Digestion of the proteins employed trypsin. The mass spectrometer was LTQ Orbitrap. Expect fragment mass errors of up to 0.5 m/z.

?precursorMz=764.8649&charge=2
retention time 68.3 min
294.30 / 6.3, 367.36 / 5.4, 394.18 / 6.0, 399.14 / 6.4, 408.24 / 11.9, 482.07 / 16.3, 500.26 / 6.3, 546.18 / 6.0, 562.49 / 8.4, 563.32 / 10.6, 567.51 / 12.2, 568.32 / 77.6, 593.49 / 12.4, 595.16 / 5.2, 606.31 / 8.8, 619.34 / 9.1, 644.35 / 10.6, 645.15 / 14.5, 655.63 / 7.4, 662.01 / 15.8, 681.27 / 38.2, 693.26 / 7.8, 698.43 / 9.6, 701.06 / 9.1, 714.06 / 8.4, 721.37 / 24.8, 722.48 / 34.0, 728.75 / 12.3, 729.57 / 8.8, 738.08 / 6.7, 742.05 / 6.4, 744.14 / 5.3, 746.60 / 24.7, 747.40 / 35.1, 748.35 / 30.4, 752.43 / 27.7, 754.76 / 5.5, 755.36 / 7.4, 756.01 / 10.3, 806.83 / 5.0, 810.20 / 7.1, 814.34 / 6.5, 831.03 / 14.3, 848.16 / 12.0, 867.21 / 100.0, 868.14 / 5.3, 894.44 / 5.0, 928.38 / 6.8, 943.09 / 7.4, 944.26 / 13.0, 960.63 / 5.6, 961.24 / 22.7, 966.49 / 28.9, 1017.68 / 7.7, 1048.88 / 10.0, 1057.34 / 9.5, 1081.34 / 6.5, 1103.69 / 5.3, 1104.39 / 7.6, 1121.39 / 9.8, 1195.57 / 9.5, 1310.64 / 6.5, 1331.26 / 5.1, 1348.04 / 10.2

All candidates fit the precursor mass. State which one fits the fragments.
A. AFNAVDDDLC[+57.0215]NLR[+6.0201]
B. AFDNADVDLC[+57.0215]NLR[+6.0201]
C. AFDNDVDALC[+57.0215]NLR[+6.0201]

(C)

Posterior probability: 0.99
Fragment assignments: y2+ +LR[+6.0201] = 294.30; y3+ +N = 408.24; y4+ +C[+57.0215] = 568.32; y5+ +L = 681.27; y6+ +A = 752.43; y7+ +D = 867.21; y8+ +V = 966.49; y9+ +D = 1081.34; y10+ +N = 1195.57; y11+ +D = 1310.64; b5+ = 563.32; b6+ +V = 662.01; b8+ +DA = 848.16; b9+ +L = 961.24; b10+ +C[+57.0215] = 1121.39; b5-NH3+ = 546.18; b6-H2O+ = 644.35; b6-NH3+ = 645.15; b9-NH3+ = 944.26; b10-NH3+ = 1104.39; prec-H2O++ = 756.01; y7+ isotope = 868.14